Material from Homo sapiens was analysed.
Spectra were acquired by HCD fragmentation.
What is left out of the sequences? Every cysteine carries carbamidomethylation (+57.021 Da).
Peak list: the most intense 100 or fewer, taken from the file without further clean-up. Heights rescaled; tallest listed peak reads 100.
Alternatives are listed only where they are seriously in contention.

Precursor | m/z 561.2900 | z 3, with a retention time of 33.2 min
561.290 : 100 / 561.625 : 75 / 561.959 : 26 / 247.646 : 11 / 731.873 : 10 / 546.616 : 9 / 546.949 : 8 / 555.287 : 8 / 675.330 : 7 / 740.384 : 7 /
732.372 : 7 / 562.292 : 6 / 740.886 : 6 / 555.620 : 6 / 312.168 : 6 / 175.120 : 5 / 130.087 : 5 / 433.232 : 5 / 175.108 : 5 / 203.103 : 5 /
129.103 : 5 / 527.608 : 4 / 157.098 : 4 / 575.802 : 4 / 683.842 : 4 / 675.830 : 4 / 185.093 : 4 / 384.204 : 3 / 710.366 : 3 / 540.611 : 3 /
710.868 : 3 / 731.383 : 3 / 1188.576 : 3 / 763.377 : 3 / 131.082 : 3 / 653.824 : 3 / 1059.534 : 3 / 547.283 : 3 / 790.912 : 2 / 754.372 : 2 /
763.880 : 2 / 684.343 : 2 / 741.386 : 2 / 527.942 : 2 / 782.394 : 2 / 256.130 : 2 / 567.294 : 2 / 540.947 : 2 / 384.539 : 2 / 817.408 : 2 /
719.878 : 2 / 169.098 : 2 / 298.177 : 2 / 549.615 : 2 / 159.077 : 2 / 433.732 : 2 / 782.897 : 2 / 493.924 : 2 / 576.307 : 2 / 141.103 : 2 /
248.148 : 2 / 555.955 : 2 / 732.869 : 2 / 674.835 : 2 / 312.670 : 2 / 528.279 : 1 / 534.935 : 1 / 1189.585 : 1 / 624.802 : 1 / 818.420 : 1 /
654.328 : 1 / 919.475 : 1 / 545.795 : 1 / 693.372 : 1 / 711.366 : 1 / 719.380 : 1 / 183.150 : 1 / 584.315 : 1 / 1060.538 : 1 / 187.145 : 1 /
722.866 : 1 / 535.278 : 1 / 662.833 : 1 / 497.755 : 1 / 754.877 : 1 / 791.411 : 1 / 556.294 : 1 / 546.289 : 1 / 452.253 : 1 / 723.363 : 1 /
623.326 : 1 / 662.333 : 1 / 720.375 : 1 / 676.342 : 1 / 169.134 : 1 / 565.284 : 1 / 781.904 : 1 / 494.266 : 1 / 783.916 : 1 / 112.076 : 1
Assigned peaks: 561.290 -> parent³⁺, 561.625 -> parent³⁺ M+1, 561.959 -> parent³⁺ M+2, 247.646 -> y3²⁺, 731.873 -> y11-NH3²⁺, 555.287 -> parent-H2O³⁺, 675.330 -> y10-NH3²⁺, 740.384 -> y11²⁺, 732.372 -> y11-NH3²⁺ M+1, 562.292 -> parent³⁺ M+3, 740.886 -> y11²⁺ M+1, 555.620 -> parent-H2O³⁺ M+1, 312.168 -> y4²⁺, 175.120 -> y1, 433.232 -> y6²⁺, 175.108 -> a2, 203.103 -> b2, 527.608 -> y12³⁺, 575.802 -> y8²⁺, 683.842 -> y10²⁺, 675.830 -> y10-NH3²⁺ M+1, 185.093 -> b2-H2O, 731.383 -> y11-H2O²⁺, 1188.576 -> b10, 1059.534 -> b9, 790.912 -> y12²⁺, 754.372 -> b12²⁺, 684.343 -> y10²⁺ M+1, 741.386 -> y11²⁺ M+2, 527.942 -> y12³⁺ M+1, 782.394 -> y12-NH3²⁺, 567.294 -> y8-NH3²⁺, 817.408 -> b7, 298.177 -> b3-H2O, 433.732 -> y6²⁺ M+1, 782.897 -> y12-NH3²⁺ M+1, 493.924 -> y11³⁺, 576.307 -> y8²⁺ M+1, 248.148 -> y3²⁺ M+1, 555.955 -> parent-H2O³⁺ M+2, 732.869 -> y11-NH3²⁺ M+2, 674.835 -> y10-H2O²⁺, 312.670 -> y4²⁺ M+1, 528.279 -> internal-RELE, 1189.585 -> b10 M+1, 624.802 -> y9-NH3²⁺, 1060.538 -> b9 M+1, 497.755 -> y7²⁺, 754.877 -> b12²⁺ M+1, 791.411 -> y12²⁺ M+1, 556.294 -> parent-H2O³⁺ M+3, 623.326 -> y4, 781.904 -> y12-H2O²⁺
Sequence: TTLTDRELEEYRR
Reliability: 0.99
Formula: C70H116N22O26; Share of listed intensity explained: 78%; Protein match: Alpha-adducin (ADD1, P35611); Residues: 565-577; Species: Homo sapiens